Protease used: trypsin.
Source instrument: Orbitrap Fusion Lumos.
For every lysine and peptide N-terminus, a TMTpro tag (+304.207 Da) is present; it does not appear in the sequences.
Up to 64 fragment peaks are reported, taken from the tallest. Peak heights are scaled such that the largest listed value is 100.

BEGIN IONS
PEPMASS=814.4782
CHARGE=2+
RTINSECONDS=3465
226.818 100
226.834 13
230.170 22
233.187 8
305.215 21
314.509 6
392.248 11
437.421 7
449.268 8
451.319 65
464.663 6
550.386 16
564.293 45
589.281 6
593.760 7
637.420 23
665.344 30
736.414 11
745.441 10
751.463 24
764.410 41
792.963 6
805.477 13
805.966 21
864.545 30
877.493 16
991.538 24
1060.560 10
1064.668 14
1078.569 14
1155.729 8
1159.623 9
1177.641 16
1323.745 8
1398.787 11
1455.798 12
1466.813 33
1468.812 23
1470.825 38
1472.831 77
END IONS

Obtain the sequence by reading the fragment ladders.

Precursor (2+) at m/z 814.4782: neutral mass 1626.942 Da.

y-ion ladder, read starting at the C-terminus, from H2O plus a proton (19.018):
y1 451.319: +432.301 = K(+304.21)
y2 550.386: +99.067 = V
y3 637.420: +87.034 = S
y4 751.463: +114.043 = N
y5 864.545: +113.082 = L/I
y7 1064.668: +200.123 = a gap that may be L/I + S, or T + V (this step gives no order)
Mass difference, last y ion to MH+: 563.28 = a stretch that the mass alone does not identify

b series | from N-terminus | start H+ (1.007):
b1 392.248: +391.241 = S with the terminal +304.21
b2 449.268: +57.020 = G
b3 564.293: +115.025 = D
b4 665.344: +101.051 = T
b5 764.410: +99.066 = V
b6 877.493: +113.083 = L/I
b7 991.538: +114.045 = N
b8 1078.569: +87.031 = S
b9 1177.641: +99.072 = V
(MH+ - H2O) less the final b ion: 432.30 = K(+304.21)

SGDTVLNSVK, calculated mass 1626.944 Da, is the peptide that was matched. The steps do not tell L from I, so the letters chosen there are not shown by the ladders.

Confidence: high
Ion assignments: 451.319: y1+ | 564.293: b3+ | 764.410: b5+ | 665.344: b4+ | 864.545: y5+ | 991.538: b7+ | 751.463: y4+ | 637.420: y3+ | 805.966: prec-NH3++ | 305.215: tag ion | 1177.641: b9+ | 877.493: b6+ | 550.386: y2+ | 1064.668: y7+ | 1078.569: b8+ | 805.477: prec-H2O++ | 736.414: a5+ | 392.248: b1+ | 1060.560: b8-H2O+ | 1159.623: b9-H2O+ | 449.268: b2+